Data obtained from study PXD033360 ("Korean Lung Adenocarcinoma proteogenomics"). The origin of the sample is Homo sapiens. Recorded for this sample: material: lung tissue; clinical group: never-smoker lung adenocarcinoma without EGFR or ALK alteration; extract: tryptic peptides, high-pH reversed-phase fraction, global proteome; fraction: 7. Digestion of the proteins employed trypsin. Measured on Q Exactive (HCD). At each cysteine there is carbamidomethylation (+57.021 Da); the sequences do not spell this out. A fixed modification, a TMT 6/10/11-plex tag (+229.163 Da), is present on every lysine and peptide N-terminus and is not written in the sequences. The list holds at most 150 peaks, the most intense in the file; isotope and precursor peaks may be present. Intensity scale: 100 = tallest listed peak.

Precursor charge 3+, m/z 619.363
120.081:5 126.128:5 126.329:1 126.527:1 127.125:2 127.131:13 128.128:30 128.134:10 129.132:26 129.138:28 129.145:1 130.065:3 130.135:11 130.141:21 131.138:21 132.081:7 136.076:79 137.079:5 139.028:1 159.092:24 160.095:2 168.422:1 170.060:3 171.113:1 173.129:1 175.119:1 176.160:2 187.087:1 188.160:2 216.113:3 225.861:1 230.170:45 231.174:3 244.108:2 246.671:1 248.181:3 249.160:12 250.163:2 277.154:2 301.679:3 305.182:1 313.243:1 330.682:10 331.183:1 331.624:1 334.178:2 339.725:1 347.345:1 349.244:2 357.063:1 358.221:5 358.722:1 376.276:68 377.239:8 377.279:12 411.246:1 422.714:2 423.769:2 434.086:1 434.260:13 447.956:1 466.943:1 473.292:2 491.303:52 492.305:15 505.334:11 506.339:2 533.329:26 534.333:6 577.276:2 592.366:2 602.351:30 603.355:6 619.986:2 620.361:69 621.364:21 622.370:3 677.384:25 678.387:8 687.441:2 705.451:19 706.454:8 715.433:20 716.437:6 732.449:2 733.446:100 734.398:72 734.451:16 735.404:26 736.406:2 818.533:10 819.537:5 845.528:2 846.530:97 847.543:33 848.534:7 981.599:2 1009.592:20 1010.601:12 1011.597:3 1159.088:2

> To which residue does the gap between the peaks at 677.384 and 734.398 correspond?
Measured gap 57.014 versus residue mass 57.021: a match to glycine (G).

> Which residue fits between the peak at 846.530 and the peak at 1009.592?
With a residue mass of 163.063, tyrosine (Y) matches the gap of 163.062.

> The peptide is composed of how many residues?
It contains 12 residues.

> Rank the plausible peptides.
FGVSLLYIGWDK [0.99]

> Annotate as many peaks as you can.
120.08 Imm-F; 126.13 tag reporter; 127.13 tag reporter; 127.13 tag reporter; 128.13 tag reporter; 128.13 tag reporter; 129.13 tag reporter; 129.14 tag reporter; 129.15 tag reporter; 130.14 tag reporter; 130.14 tag reporter; 131.14 tag reporter; 136.08 Imm-Y; 137.08 Imm-Y iso1; 159.09 Imm-W; 160.10 Imm-W iso1; 171.11 int(IG); 216.11 int(GW-CO); 230.17 cleaved tag; 231.17 cleaved tag iso1; 244.11 int(GW); 249.16 int(LY-CO); 250.16 int(LY-CO) iso1; 277.15 int(LY); 330.68 y3-NH3++; 331.18 y3-NH3++ iso1; 334.18 int(YIG); 349.24 a1; 376.28 y1; 377.24 b1; 377.28 y1 iso1; 434.26 b2; 473.29 y2-H2O; 491.30 y2; 492.31 y2 iso1; 505.33 a3; 506.34 a3 iso1; 533.33 b3; 534.33 b3 iso1; 602.35 b4-H2O; 603.36 b4-H2O iso1; 677.38 y3; 678.39 y3 iso1; 705.45 a5; 706.45 a5 iso1; 715.43 b5-H2O; 716.44 b5-H2O iso1; 733.45 b5; 734.40 y4; 734.45 b5 iso1; 735.40 y4 iso1; 736.41 y4 iso2; 818.53 a6; 819.54 a6 iso1; 846.53 b6; 981.60 a7; 1009.59 b7; 1010.60 b7 iso1; 1011.60 b7 iso2

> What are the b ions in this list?
b1, b2, b3, b5, b6 and b7.

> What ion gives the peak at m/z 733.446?
The peak at m/z 733.446 comes from b5, that is, the first 5 residues (FGVSL), charge 1+.